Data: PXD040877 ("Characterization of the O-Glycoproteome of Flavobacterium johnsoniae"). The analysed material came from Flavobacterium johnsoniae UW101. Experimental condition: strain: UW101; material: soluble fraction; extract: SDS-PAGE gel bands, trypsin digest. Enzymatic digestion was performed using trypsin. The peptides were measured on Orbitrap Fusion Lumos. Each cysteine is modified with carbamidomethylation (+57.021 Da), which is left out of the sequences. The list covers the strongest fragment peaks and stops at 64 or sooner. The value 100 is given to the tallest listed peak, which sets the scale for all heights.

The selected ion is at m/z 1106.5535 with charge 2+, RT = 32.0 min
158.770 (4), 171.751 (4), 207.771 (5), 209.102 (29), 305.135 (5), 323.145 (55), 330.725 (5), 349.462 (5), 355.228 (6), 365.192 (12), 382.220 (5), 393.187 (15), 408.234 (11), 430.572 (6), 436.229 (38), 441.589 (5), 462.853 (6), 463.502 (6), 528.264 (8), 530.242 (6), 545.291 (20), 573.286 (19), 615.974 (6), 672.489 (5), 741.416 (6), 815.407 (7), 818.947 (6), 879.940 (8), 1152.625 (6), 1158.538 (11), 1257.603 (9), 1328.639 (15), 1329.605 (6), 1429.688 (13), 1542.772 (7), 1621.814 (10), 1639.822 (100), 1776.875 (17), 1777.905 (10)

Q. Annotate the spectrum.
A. b_2 (209.102), b_3-18 (305.135), b_3 (323.145), internal HNI (365.192), a_4 (408.234), b_4 (436.229), a_5 (545.291), b_5 (573.286), y_15-18^2+ (879.940), y_9 (1158.538), y_10 (1257.603), y_11 (1328.639), y_12 (1429.688), y_13 (1542.772), y_14-18 (1621.814), y_14 (1639.822), y_15 (1776.875)

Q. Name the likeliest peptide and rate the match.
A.
1. AHNIHPLTAVQSEYSLFER, probability 99%